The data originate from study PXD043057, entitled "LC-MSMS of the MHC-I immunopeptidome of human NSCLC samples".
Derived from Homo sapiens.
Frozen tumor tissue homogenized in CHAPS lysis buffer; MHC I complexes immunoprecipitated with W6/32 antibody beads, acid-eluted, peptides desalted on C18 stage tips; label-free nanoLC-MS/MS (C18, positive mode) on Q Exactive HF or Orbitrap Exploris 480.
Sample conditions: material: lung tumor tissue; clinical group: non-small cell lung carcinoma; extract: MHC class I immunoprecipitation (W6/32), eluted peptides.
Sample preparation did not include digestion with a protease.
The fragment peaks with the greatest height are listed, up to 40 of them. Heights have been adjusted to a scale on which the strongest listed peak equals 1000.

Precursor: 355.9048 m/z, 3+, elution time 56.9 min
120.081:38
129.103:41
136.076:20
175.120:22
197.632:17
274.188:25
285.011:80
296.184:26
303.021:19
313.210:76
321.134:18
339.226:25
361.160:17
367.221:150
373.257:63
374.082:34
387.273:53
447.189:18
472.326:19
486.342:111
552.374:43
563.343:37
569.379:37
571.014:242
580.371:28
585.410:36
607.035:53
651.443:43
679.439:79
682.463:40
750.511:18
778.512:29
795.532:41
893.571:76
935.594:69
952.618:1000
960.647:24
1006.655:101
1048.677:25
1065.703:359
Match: RRAPVVVRL
Assignment confidence: 99%
Modified residues: none; Elemental formula: C47H88N18O10; Theoretical neutral mass: 1064.6931 Da; Bond coverage: 6 of 8; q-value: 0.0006; Source protein: Winged helix repair factor 1 (WHR1, P49842); Protein positions: 215-223; Protein's organism: Homo sapiens; Measured neutral mass: 1064.693 Da
Annotation:
120.081:38 (?)
129.103:41 (?)
136.076:20 (?)
175.120:22 (?)
197.632:17 (?)
274.188:25 (?)
285.011:80 (?)
296.184:26 (b2-NH3)
303.021:19 (?)
313.210:76 (b2)
321.134:18 (?)
339.226:25 (?)
361.160:17 (?)
367.221:150 (b3-NH3)
373.257:63 (?)
374.082:34 (?)
387.273:53 (y3)
447.189:18 (?)
472.326:19 (?)
486.342:111 (y4)
552.374:43 (a5)
563.343:37 (b5-NH3)
569.379:37 (?)
571.014:242 (?)
580.371:28 (b5)
585.410:36 (y5)
607.035:53 (?)
651.443:43 (a6)
679.439:79 (b6)
682.463:40 (y6)
750.511:18 (a7)
778.512:29 (b7)
795.532:41 (?)
893.571:76 (?)
935.594:69 (?)
952.618:1000 (?)
960.647:24 (?)
1006.655:101 (?)
1048.677:25 (?)
1065.703:359 (p)